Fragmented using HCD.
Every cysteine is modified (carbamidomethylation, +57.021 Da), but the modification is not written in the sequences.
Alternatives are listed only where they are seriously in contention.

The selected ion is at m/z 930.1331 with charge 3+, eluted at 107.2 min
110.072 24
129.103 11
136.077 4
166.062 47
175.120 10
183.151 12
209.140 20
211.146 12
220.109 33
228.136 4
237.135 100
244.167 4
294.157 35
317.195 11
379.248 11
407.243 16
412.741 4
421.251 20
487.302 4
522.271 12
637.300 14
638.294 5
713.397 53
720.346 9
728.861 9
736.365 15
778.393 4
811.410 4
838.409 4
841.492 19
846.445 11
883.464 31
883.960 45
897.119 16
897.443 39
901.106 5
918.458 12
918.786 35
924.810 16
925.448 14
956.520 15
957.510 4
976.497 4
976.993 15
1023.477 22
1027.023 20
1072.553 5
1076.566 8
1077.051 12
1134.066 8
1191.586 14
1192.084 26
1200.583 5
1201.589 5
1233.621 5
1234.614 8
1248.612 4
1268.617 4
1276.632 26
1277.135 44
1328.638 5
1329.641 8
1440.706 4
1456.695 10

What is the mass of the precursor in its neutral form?
Mass (neutral) 2787.377 Da, computed as (m/z − 1.00728) × 3.

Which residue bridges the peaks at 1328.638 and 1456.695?
The spacing comes out at 128.057. That corresponds to glutamine (Q), residue mass 128.059.

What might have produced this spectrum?
VHGIDDVTGEPLVQQEDDKPEAVAAR
How sure: firm, 99%
Runners-up: nothing close

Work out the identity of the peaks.
110.072 (imm H), 175.120 (y1), 183.151 (int PL-CO), 209.140 (a2), 211.146 (int PL), 228.136 (int VQ), 237.135 (b2), 294.157 (b3), 317.195 (y3), 379.248 (a4), 407.243 (b4), 412.741 (y8-NH3++), 421.251 (y8++), 487.302 (y5), 522.271 (b5), 637.300 (b6), 713.397 (y7), 720.346 (y13-NH3++), 728.861 (y13++), 736.365 (b7), 778.393 (y14++), 841.492 (y8), 883.464 (y16++), 883.960 (y16++ isotope), 956.520 (y9), 976.497 (y18++), 1023.477 (b10), 1027.023 (y19++), 1076.566 (y20++), 1134.066 (y21++), 1191.586 (y22++), 1192.084 (y22++ isotope), 1200.583 (y11), 1201.589 (y11 isotope), 1233.621 (b12), 1276.632 (y24++), 1277.135 (y24++ isotope), 1328.638 (y12), 1329.641 (y12 isotope), 1456.695 (y13)